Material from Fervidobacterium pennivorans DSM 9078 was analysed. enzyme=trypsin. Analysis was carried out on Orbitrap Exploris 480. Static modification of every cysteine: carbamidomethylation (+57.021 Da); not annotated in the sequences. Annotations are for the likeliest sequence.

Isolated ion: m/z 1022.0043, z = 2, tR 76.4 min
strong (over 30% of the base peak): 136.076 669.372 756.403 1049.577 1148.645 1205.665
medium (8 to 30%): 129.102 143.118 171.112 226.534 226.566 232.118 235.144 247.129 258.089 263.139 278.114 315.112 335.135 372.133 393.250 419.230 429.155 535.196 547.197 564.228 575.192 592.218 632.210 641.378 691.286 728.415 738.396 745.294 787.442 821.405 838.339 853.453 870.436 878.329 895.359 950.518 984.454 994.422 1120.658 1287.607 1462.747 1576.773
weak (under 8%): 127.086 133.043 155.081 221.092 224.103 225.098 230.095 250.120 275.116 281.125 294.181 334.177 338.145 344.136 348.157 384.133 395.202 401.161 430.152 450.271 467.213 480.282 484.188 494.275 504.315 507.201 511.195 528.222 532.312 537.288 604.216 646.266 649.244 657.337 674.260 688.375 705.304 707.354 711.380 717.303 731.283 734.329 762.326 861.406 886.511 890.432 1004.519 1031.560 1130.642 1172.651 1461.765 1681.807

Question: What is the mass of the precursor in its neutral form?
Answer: 2041.994 Da, from (m/z − 1.00728) × 2.

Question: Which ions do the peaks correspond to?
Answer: y2 247.129, y4 467.213, y7 838.339, y8 895.359, y9 994.422, y12 1287.607, y16 1681.807, b2 263.139, b4 419.230, b5 532.312, b6 669.372, b7 756.403, b8 853.453, b9 950.518, b10 1049.577, b11 1148.645, b12 1205.665, b14 1462.747, b16++ 870.436, y5-NH3 564.228, y8-NH3 878.329, b7-H2O 738.396, b10-H2O 1031.560, b11-H2O 1130.642, b17-NH3++ 890.432, a2 235.144, a5 504.315, a6 641.378, a11 1120.658, internal GP-CO 127.086, internal GI-CO 143.118, internal GP 155.081, internal GI 171.112, internal YG 221.092, internal HS 225.098, internal PC-CO 230.095, internal NY-CO 250.120, internal PC 258.089, internal NY 278.114, internal PPV 294.181, internal GPC 315.112, internal YGI 334.177, internal NYG 335.135, internal PCN 372.133, internal PPVV 393.250, internal GIHS 395.202, internal GPCN 429.155, internal PPVVG 450.271, internal PCNY 535.196, internal PCNYG 592.218, internal PCNYGI 705.304, imm. C(cam) 133.043, imm. Y 136.076

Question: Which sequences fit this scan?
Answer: VYVGIHSPPVVGPCNYGID
Confidence: 99%

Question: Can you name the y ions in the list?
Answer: y2, y4, y7, y8, y9, y12 and y16.